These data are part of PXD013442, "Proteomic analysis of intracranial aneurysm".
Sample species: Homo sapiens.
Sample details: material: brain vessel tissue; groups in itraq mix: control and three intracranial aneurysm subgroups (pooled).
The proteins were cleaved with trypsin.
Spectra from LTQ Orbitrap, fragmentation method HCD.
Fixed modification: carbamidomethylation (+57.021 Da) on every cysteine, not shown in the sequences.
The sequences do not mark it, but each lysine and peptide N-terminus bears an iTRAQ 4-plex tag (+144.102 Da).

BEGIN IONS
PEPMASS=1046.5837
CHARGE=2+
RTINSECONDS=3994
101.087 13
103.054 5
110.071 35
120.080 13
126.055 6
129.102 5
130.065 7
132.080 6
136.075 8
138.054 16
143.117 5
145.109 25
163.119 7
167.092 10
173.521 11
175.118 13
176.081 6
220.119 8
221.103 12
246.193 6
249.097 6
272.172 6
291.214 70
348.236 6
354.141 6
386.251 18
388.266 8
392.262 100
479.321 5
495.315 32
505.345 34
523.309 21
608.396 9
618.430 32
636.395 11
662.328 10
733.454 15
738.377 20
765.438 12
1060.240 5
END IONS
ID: LQHLENELTHDIITK
Match confidence: 99%
Formula: C87[13C]6H154N24[15N]2O28
Theoretical neutral mass: 2091.1568 Da
Mass error: -1.9 ppm
Bonds covered: 9 of 14
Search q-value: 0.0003
Protein: Alpha-1-antitrypsin (SERPINA1, P01009)
Protein positions: 284-298
Taxon: Homo sapiens
Precursor neutral mass: 2091.153 Da
Peak labels:
110.07  immonium H
145.11  cleaved tag
291.21  y1+
354.14  int(THD)
386.25  b2+
392.26  y2+
495.32  a3+
505.35  y3+
523.31  b3+
608.40  a4+
618.43  y4+
636.40  b4+
733.45  y5+
765.44  b5+